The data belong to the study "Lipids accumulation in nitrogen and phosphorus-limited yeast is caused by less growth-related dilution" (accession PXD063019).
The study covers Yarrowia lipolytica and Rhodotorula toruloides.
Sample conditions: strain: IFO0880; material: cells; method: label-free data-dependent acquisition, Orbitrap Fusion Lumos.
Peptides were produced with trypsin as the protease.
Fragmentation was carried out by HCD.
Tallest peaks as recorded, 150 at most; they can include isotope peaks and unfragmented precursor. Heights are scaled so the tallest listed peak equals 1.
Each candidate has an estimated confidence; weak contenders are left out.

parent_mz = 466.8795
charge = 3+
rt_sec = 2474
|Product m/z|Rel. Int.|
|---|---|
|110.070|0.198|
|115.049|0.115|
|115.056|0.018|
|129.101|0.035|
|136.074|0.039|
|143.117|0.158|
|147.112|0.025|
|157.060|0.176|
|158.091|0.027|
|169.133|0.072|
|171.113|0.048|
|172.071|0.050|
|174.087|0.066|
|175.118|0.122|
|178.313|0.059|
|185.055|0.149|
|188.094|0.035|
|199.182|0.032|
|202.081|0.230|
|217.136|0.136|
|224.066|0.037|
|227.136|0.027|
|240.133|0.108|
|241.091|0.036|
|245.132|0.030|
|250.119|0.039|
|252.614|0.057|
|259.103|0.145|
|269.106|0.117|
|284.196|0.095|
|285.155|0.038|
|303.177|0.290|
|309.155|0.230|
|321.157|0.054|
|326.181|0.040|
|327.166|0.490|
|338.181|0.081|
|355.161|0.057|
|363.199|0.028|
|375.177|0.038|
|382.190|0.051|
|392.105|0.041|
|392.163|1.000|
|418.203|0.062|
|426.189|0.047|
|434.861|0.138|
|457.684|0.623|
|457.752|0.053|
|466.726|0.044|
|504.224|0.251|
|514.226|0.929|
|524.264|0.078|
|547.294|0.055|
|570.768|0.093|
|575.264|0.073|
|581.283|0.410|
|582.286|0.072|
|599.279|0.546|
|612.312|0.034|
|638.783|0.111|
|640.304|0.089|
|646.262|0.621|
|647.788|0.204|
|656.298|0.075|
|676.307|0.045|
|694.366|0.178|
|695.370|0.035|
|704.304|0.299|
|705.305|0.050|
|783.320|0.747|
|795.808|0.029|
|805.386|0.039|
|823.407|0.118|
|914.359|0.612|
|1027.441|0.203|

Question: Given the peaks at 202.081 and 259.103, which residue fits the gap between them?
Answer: The gap is 57.022, which matches glycine (G), residue mass 57.021.

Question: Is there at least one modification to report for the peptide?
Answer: Yes: N-ethylmaleimide on C8.

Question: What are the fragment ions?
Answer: 175.118 is y1 +R, 303.177 is y3 +GA, 418.203 is y4 +D, 646.262 is y5 +C[+125.0477], 783.320 is y6 +H, 392.163 is y6 2+, 914.359 is y7 +M, 457.684 is y7 2+, 1027.441 is y8 +I, 514.226 is y8 2+, 570.768 is y9 2+ +I, 599.279 is y10 2+ +G, 656.298 is y11 2+ +N, 202.081 is b2 +SN, 259.103 is b3 +G, 158.091 is y1-NH3, 647.788 is y11-NH3 2+, 185.055 is b2-NH3, 241.091 is b3-H2O, 355.161 is b4-NH3, 174.087 is a2, 143.117 is GI-CO internal, 171.113 is GI internal, 172.071 is NG internal, 217.136 is IM-CO internal, 245.132 is IM internal, 269.106 is MH internal, 284.196 is GII internal, 285.155 is NGI internal, 382.190 is IMH internal, 110.070 is immonium H

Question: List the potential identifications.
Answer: SNGIIMHC[+125.0477]DGAR, secure

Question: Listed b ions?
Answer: b2 and b3.

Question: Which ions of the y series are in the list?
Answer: y1, y3, y4, y5, y6, y7, y8, y9, y10 and y11.

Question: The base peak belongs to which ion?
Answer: Peak at m/z 392.163, assigned y6 2+: the last 6 residues (HCDGAR), charge 2+.